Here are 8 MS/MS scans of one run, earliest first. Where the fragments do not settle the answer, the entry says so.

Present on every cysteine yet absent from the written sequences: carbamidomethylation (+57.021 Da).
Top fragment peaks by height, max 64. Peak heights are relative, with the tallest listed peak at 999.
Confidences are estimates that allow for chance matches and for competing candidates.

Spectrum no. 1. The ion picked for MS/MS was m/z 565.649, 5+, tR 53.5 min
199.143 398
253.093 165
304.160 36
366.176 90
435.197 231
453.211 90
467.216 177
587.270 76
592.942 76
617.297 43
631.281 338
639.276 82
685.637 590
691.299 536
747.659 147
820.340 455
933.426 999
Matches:
1) HDLSEGEYDQCHACRHPINAQER with an M+2 precursor	probable
Mods: only the fixed ones | Precursor neutral mass: 2823.209 Da (M+2 peak)
What each peak is:
  253.093 b2
  304.160 y2
  366.176 b3
  435.197 b4-H2O
  453.211 b4
  592.942 y14(3+)
  617.297 y5
  631.281 y15(3+)
  639.276 b6
  685.637 y16(3+)
  747.659 y18(3+)

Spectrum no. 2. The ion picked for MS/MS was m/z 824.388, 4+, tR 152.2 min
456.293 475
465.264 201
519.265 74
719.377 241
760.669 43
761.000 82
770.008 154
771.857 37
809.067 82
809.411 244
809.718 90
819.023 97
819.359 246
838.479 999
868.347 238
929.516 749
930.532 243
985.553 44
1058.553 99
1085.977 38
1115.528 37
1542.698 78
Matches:
1) AGPHSTSDDPSKYRPADDWSHFPLGDPIAR with an M+2 precursor	possible
Precursor neutral mass: 3293.523 Da (M+2 peak)
What each peak is:
  456.293 y4
  770.008 b21(3+)
  809.067 y21(3+)
  819.023 b22(3+)
  819.359 b22(3+) isotope
  838.479 y8
  868.347 b9
  985.553 y9
  1085.977 b20(2+)

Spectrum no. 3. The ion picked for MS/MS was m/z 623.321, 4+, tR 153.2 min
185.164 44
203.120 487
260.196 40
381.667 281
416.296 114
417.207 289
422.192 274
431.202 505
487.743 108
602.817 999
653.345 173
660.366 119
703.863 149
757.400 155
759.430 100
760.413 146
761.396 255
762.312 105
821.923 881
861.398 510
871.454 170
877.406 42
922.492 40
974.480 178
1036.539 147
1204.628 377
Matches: unidentified
Precursor neutral mass: 2489.255 Da

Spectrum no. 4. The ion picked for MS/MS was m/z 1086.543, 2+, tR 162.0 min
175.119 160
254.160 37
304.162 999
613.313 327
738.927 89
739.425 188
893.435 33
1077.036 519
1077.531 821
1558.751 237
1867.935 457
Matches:
1) RPMLDNLGLENTGVELDER with an M+1 precursor	possible
Precursor neutral mass: 2171.071 Da (M+1 peak)
What each peak is:
  175.119 y1
  254.160 b2
  304.162 y2
  613.313 b5
  1077.036 prec-H2O(2+)
  1077.531 prec-NH3(2+)
  1867.935 b17

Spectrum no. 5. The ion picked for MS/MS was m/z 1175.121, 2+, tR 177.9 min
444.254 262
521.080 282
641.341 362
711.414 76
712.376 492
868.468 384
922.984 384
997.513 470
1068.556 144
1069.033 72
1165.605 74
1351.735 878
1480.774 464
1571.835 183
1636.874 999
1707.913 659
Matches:
1) LVGYAHAGVEPELMGLGPIPATR with an M+1 precursor	probable
Mods: none | Precursor neutral mass: 2348.227 Da (M+1 peak)
What each peak is:
  444.254 y4
  641.341 b6
  711.414 y7
  712.376 b7
  868.468 b9
  922.984 y18(2+)
  997.513 b10
  1068.556 y21(2+)
  1165.605 prec-H2O(2+)
  1351.735 y13
  1480.774 y14
  1636.874 y16
  1707.913 y17

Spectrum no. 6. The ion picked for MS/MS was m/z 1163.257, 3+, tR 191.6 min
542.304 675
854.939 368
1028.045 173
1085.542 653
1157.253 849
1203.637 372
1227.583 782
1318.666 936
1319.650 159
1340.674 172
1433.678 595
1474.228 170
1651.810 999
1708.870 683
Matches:
1) RAVEGTEFSILN[Deamidated]DAFKGPTLIAFSNEHPGAAAR	probable
Mods: deamidation on N12 | Precursor neutral mass: 3486.749 Da
What each peak is:
  542.304 y6
  854.939 y17(2+)
  1028.045 y20(2+)
  1085.542 y21(2+)
  1157.253 prec-H2O(3+)
  1203.637 b11
  1227.583 y12
  1318.666 b12
  1340.674 y13
  1433.678 b13
  1651.810 b15
  1708.870 y17

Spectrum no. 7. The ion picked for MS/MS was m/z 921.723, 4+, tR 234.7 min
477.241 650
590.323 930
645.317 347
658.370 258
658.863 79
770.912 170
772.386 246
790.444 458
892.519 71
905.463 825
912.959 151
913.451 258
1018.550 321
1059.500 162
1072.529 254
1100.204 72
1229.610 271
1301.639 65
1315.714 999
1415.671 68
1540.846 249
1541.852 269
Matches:
1) TDKQTAPQQAGDLVEVENFAPQPSLLDSIISQSR with an M+1 precursor	possible
Precursor neutral mass: 3682.863 Da (M+1 peak)
What each peak is:
  477.241 y4
  590.323 y5
  645.317 b6
  658.370 y12(2+)
  770.912 y14(2+)
  790.444 y7
  905.463 y8
  1018.550 y9
  1315.714 y12
  1540.846 y14
  1541.852 y14 isotope

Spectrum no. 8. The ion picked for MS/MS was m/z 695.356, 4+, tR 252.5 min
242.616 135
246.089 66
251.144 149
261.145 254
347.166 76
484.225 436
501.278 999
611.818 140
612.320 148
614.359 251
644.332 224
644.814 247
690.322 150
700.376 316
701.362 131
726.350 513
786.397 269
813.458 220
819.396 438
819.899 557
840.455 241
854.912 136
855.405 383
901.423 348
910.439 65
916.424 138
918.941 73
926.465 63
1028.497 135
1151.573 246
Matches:
1) IDRLMALQQAWNDFGNEMISLRR with an M+1 precursor	probable
Mods: none | Precursor neutral mass: 2777.395 Da (M+1 peak)
What each peak is:
  611.818 y10(2+)
  612.320 b5-NH3
  700.376 b6
  726.350 y12(2+)
  813.458 b7
  819.396 y13(2+)
  819.899 y13(2+) isotope
  854.912 y14(2+)
  910.439 y15-NH3(2+)
  918.941 y15(2+)
  926.465 prec(3+)

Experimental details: Species: Pseudomonas putida KT2440. Peptides were produced with trypsin as the protease. The mass spectrometer was LTQ Orbitrap XL.